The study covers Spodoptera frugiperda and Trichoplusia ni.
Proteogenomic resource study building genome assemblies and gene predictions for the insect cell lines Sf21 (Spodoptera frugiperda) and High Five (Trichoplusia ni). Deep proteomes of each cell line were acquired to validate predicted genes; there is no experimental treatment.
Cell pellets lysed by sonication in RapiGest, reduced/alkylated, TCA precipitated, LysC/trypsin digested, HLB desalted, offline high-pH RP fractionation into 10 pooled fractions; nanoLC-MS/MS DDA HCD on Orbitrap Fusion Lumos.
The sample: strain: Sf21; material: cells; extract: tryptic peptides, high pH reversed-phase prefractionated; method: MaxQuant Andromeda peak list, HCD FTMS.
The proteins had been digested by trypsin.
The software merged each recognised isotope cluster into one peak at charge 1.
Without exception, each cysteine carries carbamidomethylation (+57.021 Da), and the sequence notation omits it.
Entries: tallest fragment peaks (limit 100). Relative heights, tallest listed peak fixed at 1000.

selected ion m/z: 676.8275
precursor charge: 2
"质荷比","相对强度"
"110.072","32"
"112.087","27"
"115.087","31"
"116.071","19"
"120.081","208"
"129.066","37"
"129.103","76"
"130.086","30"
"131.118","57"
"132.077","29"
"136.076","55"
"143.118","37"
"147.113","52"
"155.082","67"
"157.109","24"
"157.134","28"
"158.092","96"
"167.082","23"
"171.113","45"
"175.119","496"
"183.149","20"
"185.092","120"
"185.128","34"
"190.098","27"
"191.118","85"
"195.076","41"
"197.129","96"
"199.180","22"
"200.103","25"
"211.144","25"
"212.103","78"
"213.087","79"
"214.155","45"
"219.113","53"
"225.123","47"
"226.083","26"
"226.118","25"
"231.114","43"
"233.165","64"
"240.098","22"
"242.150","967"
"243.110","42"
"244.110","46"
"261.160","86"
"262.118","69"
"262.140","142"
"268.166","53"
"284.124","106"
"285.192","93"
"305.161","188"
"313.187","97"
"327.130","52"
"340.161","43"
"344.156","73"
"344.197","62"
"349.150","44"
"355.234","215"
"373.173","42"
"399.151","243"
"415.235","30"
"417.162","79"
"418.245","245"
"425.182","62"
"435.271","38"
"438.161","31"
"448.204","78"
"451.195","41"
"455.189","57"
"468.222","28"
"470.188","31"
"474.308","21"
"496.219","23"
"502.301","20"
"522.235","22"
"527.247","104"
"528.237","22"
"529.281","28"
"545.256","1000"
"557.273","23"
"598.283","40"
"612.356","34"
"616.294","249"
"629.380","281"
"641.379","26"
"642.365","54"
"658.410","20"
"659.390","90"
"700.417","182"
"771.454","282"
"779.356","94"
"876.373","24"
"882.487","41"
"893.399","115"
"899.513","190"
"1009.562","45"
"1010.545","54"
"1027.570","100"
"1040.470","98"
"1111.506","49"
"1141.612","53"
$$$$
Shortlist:
1. AGLAFNYAPGEDK (0.99)
Modifications: none; Elemental formula: C61H89N15O20; Monoisotopic mass: 1351.6408 Da; Intensity explained: 46%; Bonds covered: 10 of 12; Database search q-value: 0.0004; Observed mass: 1351.640 Da; Order not fixed by the main ion series: A1-G2, G10-E11
What each peak is: F immonium = 120.081 | b2 = 129.066 | y1-H2O = 129.103 | y1-NH3 = 130.086 | Y immonium = 136.076 | y1 = 147.113 | a3 = 214.155 | int. APG = 226.118 | b3 = 242.150 | y2 = 262.140 | int. PGE = 284.124 | a4 = 285.192 | b4 = 313.187 | int. NYA = 349.150 | y3-H2O = 373.173 | int. PGED = 399.151 | int. FNY = 425.182 | y4 = 448.204 | int. AFNY = 496.219 | y5-H2O = 527.247 | y5 = 545.256 | b6-NH3 = 557.273 | y6-H2O = 598.283 | y6 = 616.294 | y7 = 779.356 | y8-NH3 = 876.373 | y8 = 893.399 | y9 = 1040.470 | y10 = 1111.506